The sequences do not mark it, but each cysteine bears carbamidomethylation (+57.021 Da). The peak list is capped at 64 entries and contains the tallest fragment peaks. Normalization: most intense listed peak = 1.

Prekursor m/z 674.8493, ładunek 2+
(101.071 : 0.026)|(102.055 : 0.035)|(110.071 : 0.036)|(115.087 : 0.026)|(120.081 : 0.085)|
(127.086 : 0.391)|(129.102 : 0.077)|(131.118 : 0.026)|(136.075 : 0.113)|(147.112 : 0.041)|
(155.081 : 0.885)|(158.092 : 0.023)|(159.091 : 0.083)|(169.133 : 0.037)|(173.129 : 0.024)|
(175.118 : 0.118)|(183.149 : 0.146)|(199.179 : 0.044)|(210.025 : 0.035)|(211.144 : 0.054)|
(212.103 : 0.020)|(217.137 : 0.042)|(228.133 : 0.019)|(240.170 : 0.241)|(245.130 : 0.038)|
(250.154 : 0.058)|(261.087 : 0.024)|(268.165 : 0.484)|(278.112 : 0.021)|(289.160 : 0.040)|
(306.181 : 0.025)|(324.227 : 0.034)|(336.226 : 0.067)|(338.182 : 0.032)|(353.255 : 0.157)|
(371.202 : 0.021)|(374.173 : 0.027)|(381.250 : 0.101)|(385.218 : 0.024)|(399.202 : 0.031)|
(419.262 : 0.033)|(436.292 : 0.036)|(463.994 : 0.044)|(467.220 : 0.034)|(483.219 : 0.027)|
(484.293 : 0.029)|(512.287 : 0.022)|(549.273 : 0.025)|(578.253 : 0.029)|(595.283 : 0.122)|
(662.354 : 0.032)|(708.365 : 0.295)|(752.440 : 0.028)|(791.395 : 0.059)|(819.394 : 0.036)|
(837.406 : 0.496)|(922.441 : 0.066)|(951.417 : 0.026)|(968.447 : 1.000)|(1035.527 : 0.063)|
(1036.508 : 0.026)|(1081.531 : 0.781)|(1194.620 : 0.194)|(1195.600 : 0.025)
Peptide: GPILMELQT(fo)YR
Certainty: probable
Modified residues: formylation on T9 | Cleavages seen: 9 of 10 | Residues whose order the peaks leave open: G1-P2
Fragment annotation: imm Q = 101.071, imm E = 102.055, a2 = 127.086, imm Y = 136.075, b2 = 155.081, y1-17 = 158.092, y1 = 175.118, int PI-28 = 183.149, int PI = 211.144, int LM-28 = 217.137, a3 = 240.170, int LM = 245.130, b3-18 = 250.154, int ME = 261.087, b3 = 268.165, int PIL = 324.227, y2 = 338.182, a4 = 353.255, int LME = 374.173, b4 = 381.250, y3 = 467.220, a5 = 484.293, b5 = 512.287, y4-17 = 578.253, y4 = 595.283, y5 = 708.365, y6-18 = 819.394, y6 = 837.406, y7-17 = 951.417, y7 = 968.447, y8 = 1081.531, y9 = 1194.620

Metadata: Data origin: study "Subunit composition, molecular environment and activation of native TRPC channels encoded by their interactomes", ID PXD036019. Organisms in this study: Mus musculus and Rattus norvegicus. Sample details: material: brain plasma membrane-enriched fraction; genotype: TRPC1 knockout; treatment: affinity purification with anti-TRPC1 antibodies (1A+1B); extract: solubilised in ComplexioLyte CL-91. Digestion enzyme: trypsin.